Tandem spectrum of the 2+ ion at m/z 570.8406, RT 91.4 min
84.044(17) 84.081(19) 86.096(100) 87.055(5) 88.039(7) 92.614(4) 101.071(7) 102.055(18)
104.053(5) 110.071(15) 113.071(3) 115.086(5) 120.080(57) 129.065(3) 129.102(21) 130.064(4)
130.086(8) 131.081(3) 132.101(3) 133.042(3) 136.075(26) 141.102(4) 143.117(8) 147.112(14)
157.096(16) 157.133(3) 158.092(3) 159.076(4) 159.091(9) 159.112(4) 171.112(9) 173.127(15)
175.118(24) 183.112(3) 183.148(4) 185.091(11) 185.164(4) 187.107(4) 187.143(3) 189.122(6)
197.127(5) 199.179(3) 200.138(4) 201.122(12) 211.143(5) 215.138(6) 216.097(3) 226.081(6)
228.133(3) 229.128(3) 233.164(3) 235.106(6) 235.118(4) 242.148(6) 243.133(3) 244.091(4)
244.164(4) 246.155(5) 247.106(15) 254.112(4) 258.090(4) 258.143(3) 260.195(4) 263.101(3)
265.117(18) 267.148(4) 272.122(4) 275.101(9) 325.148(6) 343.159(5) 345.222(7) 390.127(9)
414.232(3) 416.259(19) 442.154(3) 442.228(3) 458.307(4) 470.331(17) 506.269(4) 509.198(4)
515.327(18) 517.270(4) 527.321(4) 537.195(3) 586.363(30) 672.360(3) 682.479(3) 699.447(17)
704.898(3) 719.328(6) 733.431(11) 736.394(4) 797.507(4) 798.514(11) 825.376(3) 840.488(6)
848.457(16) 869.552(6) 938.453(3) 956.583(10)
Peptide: SPSAVLQLGLR
Confidence: very high
Monoisotopic mass: 1139.6663 Da
Matched intensity: 34%
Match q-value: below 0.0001
Protein match: COMM domain containing 10 (COMMD10, A0A671UAU0)
Protein positions: 151-161
Organism: Sparus aurata
Precursor neutral mass: 1139.667 Da
Order taken from the database: G9-L10
Peak assignments: {"immonium Q-NH3": 84.044, "immonium L/I": 86.096, "immonium Q": 101.071, "a2": 157.096, "y1-NH3": 158.092, "y1": 175.118, "b2": 185.091, "b3-H2O": 254.112, "internal-SAV": 258.143, "b3": 272.122, "b4-H2O": 325.148, "b4": 343.159, "y3": 345.222, "a5": 414.232, "b5": 442.228, "y4": 458.307, "y10(2+)": 527.321, "y5": 586.363, "y6": 699.447, "y7": 798.514, "y8": 869.552, "y9": 956.583}

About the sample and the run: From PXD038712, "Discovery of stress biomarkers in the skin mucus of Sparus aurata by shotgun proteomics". Organism of origin: Sparus aurata. Sample conditions: material: skin mucus; treatment: hypoxia. Digestion protease: trypsin. Analysis was carried out on Q Exactive.